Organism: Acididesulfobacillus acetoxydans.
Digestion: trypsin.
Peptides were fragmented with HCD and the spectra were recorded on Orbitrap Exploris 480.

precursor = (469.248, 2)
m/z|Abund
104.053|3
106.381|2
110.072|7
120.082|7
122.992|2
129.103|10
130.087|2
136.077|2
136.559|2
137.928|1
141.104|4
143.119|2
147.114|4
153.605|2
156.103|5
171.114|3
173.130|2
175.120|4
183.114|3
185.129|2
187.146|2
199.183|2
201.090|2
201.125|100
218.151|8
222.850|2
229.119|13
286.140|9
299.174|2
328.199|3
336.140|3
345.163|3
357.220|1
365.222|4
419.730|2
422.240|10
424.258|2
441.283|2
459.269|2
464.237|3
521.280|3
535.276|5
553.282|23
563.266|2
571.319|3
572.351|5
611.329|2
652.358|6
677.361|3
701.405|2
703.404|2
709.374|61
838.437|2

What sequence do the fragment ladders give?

The neutral mass of the precursor (m/z 469.248, 2+) is 936.481 Da.

y series, reading in from the C-terminus, initial value water plus a proton (19.018):
y1 147.114: +128.096 = K
y2 218.151: +71.037 = A
y3 365.222: +147.071 = F
y4 422.240: +57.018 = G
y5 553.282: +131.042 = M
y6 652.358: +99.076 = V
y7 709.374: +57.016 = G
From the final y ion to the whole peptide (MH+): 228.11 = maybe D + L/I, or E + V; order not shown

b ladder as read from the N-terminus, with a proton (1.007) as the base:
b2 229.119: +228.112 = maybe D + L/I, or E + V, or M + P; order not shown
b3 286.140: +57.021 = G

Sequence with mass gaps: <gap 228.112>GVMGFAK.

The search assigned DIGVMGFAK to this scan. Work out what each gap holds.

- DI: calculated 228.111, observed 228.112
Total: 936.474 Da calculated, 936.481 Da from the precursor.

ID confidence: very high, 99%
Matched peaks: a2 201.125, y7 709.374, y5 553.282, b2 229.119, y4 422.240, y1-H2O 129.103, b3 286.140, y2 218.151, imm(F) 120.082, y6 652.358, y1 147.114, y3 365.222, internal-GVMG 345.163, imm(M) 104.053, internal-MGF 336.140, internal-IG 171.114, y1-NH3 130.087, internal-IG-CO 143.119